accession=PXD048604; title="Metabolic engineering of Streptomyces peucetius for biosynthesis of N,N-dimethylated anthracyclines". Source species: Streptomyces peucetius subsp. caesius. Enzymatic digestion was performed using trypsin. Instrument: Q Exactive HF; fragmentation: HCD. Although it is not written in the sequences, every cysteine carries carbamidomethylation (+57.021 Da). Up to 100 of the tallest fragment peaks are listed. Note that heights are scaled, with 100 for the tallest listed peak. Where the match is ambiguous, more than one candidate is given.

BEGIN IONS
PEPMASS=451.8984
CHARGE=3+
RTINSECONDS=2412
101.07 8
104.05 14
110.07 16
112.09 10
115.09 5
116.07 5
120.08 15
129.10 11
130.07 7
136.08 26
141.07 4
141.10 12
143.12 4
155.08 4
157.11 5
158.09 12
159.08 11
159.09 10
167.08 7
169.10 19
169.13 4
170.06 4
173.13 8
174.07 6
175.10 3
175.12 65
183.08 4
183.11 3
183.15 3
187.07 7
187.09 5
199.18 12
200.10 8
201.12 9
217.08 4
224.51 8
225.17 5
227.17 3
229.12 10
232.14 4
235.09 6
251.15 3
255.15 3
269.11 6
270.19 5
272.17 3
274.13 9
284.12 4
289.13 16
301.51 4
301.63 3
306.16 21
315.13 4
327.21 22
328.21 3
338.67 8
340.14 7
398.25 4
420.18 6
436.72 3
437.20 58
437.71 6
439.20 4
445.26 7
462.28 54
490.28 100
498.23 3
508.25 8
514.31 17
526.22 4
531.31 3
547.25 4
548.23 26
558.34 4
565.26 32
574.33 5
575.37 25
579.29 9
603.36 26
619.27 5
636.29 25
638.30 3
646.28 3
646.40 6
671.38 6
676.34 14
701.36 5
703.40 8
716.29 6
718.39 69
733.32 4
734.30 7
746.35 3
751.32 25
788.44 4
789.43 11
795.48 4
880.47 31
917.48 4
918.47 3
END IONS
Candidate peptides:
#1 RLGYLDAQMMR (confident)
Calculated mass: 1352.6693 Da; Mass error: +3.0 ppm; Share of listed intensity explained: 63%; Source protein: DUF885 domain-containing protein (OGH68_04940, A0ABY6I1W2); Position in protein: 438-448; Taxon: Streptomyces peucetius; Neutral mass: 1352.673 Da
Fragment annotation: 101.07: imm(Q) | 104.05: imm(M) | 112.09: imm(R-NH3) | 136.08: imm(Y) | 157.11: y1-H2O | 158.09: y1-NH3 | 159.08: internal DA-CO | 175.12: y1 | 187.07: internal DA | 200.10: internal AQ | 201.12: internal LD-CO | 229.12: internal LD | 270.19: b2 | 289.13: y2-NH3 | 306.16: y2 | 315.13: internal DAQ | 327.21: b3 | 420.18: y3-NH3 | 437.20: y3 | 462.28: a4 | 490.28: b4 | 547.25: y4-H2O | 548.23: y4-NH3 | 565.26: y4 | 575.37: a5 | 603.36: b5 | 619.27: y5-NH3 | 636.29: y5 | 701.36: b6-NH3 | 718.39: b6 | 733.32: y6-H2O | 734.30: y6-NH3 | 751.32: y6 | 789.43: b7 | 917.48: b8
Another precursor seems to contribute: LLPAFEGR (2+, m/z 451.76): 227.17: b2 | 232.14: y2 | 508.25: y4 | 579.29: y5 | 671.38: b6 | 676.34: y6